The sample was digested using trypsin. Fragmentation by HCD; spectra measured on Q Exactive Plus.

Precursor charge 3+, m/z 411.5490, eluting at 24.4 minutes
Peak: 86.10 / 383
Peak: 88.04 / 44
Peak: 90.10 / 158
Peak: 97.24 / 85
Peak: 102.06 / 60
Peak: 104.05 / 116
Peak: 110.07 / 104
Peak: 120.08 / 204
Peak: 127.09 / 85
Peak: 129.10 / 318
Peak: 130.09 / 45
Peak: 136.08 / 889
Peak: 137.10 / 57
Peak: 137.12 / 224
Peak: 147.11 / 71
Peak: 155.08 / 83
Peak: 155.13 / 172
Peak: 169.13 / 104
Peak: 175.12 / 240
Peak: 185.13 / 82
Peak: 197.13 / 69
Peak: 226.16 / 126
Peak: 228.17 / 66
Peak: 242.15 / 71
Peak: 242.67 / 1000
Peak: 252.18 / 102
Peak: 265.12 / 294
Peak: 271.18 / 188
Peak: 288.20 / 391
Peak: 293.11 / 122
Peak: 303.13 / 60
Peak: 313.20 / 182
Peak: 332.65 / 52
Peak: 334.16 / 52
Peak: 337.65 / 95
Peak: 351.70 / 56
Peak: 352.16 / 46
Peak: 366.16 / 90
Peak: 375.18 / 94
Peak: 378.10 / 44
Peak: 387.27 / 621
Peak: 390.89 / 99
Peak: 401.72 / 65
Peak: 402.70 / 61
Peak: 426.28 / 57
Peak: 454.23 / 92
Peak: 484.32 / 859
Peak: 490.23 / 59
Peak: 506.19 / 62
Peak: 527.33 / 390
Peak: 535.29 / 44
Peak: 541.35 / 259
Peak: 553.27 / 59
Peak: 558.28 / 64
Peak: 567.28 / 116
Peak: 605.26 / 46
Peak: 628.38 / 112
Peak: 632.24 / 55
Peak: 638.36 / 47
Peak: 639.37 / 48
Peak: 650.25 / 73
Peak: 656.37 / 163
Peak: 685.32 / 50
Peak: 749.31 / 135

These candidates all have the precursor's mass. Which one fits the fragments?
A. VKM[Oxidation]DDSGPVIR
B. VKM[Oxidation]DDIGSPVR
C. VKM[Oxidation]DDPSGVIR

(A)
The b and y ion matches total 14 for A, 7 for B and 9 for C.

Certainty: firm
Assignments: 86.10: L/I immonium | 88.04: D immonium | 104.05: M immonium | 127.09: internal GP-CO | 155.08: internal GP | 169.13: internal PV-CO | 175.12: y1 | 197.13: internal PV | 228.17: b2 | 242.67: y4++ | 271.18: y5++ | 288.20: y2 | 303.13: b5++ | 337.65: b6-H2O++ | 366.16: b7-H2O++ | 378.10: internal M[Oxidation]DD | 387.27: y3 | 484.32: y4 | 490.23: b4 | 506.19: internal KM[Oxidation]DD | 535.29: y10-CH4SO++ | 541.35: y5 | 558.28: y10-H2O++ | 567.28: y10++ | 605.26: b5 | 628.38: y6 | 685.32: b7-CH4SO | 749.31: b7